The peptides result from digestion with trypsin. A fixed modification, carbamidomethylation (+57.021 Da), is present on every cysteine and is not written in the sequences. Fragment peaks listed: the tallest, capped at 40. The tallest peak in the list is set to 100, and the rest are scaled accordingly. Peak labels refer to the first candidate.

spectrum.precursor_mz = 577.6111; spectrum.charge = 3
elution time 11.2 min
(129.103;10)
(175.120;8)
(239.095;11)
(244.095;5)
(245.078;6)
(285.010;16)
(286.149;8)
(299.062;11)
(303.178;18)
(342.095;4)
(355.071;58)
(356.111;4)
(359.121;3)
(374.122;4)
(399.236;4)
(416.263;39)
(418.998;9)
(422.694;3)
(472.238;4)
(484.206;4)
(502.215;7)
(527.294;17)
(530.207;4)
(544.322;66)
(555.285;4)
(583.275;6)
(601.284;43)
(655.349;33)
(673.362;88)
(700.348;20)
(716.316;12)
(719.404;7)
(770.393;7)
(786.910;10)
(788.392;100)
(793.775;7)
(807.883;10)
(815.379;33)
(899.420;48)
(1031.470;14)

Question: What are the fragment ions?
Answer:
m/z 175.120: y1 +R
m/z 303.178: y2 +Q
m/z 416.263: y3 +I
m/z 544.322: y4 +Q
m/z 673.362: y5 +E
m/z 788.392: y6 +D
m/z 1031.470: y8 +DQ
m/z 472.238: b4
m/z 601.284: b5 +E
m/z 700.348: b6 +V
m/z 815.379: b7 +D
m/z 286.149: y2-NH3
m/z 399.236: y3-NH3
m/z 527.294: y4-NH3
m/z 655.349: y5-H2O
m/z 899.420: y7-NH3
m/z 583.275: b5-H2O
m/z 244.095: internal DQ
m/z 245.078: internal ED
m/z 356.111: internal EDE-H2O
m/z 359.121: internal DQD
m/z 374.122: internal EDE
m/z 502.215: internal KEDE

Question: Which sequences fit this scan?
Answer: VKEDEVDQDEQIQR, very high, 98%

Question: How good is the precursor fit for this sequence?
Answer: That is an error of -0.2 ppm, since the calculated m/z is 577.6112.

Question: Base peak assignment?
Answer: m/z 788.392 is y6: the last 6 residues (DEQIQR), charge 1+.

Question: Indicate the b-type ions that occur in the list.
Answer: b4, b5, b6 and b7.